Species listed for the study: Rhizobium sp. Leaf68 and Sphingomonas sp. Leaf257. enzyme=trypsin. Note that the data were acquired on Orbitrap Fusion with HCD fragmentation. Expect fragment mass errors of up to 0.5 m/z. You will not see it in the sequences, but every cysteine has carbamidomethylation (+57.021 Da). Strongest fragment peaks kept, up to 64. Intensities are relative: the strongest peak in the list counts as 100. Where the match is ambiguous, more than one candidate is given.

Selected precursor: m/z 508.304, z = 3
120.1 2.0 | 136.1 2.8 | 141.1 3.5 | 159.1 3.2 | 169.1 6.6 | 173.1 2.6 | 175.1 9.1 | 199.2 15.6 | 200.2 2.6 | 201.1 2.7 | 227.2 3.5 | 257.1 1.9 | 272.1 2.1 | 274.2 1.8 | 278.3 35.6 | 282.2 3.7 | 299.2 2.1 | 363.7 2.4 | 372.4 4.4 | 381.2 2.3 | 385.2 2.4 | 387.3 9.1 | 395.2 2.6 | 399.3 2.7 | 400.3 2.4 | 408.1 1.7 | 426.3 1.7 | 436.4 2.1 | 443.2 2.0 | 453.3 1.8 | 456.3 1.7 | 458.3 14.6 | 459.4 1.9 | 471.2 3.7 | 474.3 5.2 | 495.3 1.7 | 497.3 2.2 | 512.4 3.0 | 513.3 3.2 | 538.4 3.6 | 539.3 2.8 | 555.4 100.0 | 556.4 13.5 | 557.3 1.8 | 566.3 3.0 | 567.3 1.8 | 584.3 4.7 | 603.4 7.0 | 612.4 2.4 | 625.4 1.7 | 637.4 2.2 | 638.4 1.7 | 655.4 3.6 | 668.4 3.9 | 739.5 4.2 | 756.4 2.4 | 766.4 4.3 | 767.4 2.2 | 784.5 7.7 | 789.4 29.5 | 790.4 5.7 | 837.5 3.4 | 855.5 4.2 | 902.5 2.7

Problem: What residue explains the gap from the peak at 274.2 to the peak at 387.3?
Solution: Observed difference: 113.1. Matching residue: leucine or isoleucine (L/I). Residue mass: 113.1.

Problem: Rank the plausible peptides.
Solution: ATAQVLAEAIPAIVR [almost certain, 99%]

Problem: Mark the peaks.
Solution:
175.1,y_1+ +R
274.2,y_2+ +V
387.3,y_3+ +I
458.3,y_4+ +A
555.4,y_5+ +P
278.3,y_5++
668.4,y_6+ +I
739.5,y_7+ +A
173.1,b_2+ +AT
471.2,b_5+ +AQV
584.3,b_6+ +L
655.4,b_7+ +A
784.5,b_8+ +E
855.5,b_9+ +A
538.4,y_5-NH3+
566.3,b_6-H2O+
637.4,b_7-H2O+
766.4,b_8-H2O+
837.5,b_9-H2O+
459.4,y_4+ M+1
556.4,y_5+ M+1

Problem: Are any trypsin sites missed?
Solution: No missed sites.

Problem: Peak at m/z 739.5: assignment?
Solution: The ion y_7+ gives the peak at m/z 739.5; it corresponds to the last 7 residues (AIPAIVR), charge 1+.